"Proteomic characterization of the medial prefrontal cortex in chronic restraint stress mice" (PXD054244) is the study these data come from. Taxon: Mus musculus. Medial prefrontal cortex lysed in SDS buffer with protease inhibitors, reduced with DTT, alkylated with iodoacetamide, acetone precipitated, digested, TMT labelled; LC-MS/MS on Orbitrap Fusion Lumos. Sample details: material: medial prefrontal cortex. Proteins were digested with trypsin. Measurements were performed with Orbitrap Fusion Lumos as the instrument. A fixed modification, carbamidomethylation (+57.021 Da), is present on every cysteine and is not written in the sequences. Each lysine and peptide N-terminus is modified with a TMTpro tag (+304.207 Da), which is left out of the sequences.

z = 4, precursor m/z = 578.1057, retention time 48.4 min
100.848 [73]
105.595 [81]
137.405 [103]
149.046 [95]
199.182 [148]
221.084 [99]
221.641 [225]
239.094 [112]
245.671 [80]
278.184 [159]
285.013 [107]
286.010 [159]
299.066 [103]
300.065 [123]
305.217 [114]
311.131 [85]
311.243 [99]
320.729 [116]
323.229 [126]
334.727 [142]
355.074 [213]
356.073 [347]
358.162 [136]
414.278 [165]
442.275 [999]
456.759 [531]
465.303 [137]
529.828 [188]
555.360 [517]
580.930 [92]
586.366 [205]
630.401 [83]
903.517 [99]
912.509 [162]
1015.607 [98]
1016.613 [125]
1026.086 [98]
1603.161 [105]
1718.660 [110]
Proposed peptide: HLLVNHFNAGVPLAAK
Reliability: low
Matched peaks:
221.64 b1^2
278.18 b2^2
305.22 cleaved tag
334.73 b3^2
414.28 a1
442.28 b1
555.36 b2